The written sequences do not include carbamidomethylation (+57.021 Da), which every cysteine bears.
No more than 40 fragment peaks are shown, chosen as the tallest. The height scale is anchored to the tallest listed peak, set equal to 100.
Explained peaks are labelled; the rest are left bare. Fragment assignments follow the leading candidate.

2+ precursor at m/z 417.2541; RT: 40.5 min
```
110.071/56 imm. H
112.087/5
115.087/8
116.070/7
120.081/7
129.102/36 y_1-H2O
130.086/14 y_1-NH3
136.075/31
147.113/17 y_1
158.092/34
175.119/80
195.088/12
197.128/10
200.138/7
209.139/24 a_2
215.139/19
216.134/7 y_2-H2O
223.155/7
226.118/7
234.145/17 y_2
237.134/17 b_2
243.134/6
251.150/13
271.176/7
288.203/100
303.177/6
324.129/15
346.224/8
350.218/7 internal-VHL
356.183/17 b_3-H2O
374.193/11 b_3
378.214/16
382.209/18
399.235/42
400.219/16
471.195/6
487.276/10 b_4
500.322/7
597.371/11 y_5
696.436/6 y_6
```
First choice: HVHLLSK - 0.99
Modified residues: none | Theoretical neutral mass: 832.4919 Da | Bond coverage: 6 of 6 | Protein: 1-phosphatidylinositol 4,5-bisphosphate phosphodiesterase delta-1 (Plcd1, Q8R3B1) | Protein's organism: Mus musculus | Order taken from the database: none

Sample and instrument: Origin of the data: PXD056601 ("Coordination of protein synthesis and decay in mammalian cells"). Species sampled: Mus musculus. Peptides were produced with trypsin as the protease. The peptide ions were fragmented by HCD; the mass spectrometer was Orbitrap Exploris 480.